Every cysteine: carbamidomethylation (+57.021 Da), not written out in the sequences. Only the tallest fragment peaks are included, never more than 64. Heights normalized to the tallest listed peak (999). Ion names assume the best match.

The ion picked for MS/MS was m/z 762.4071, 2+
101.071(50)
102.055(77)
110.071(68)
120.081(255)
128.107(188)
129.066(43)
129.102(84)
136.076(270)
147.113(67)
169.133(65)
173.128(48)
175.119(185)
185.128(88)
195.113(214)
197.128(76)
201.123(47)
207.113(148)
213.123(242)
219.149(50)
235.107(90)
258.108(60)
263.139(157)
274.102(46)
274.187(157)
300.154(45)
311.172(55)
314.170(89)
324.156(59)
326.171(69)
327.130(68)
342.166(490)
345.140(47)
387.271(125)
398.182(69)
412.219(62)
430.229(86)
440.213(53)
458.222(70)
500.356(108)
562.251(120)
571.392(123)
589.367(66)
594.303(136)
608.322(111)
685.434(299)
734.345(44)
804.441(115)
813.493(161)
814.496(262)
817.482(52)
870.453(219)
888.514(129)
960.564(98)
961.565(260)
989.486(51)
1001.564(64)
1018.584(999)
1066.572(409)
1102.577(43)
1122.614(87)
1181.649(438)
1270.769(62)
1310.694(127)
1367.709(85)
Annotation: 263.139 [y2 +PF], 870.453 [y7], 1066.572 [y9 +PV], 129.066 [b2 +AG], 258.108 [b3 +E], 345.140 [b4 +S], 458.222 [b5 +L], 327.130 [b4-H2O], 440.213 [b5-H2O], 101.071 [a2], 430.229 [a5], 274.102 [int GES], 398.182 [int PYH], 594.303 [int PVPYH], 608.322 [int PYHPI], 102.055 [immonium E], 110.071 [immonium H], 120.081 [immonium F], 136.076 [immonium Y]
Call: AGESLPVPYHPIPF (confidence 0.65)
Observed mass: 1522.800 Da

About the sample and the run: Sample from Nicotiana benthamiana. The digesting enzyme was trypsin. Charge deconvolution was applied to those fragments whose charge was readable.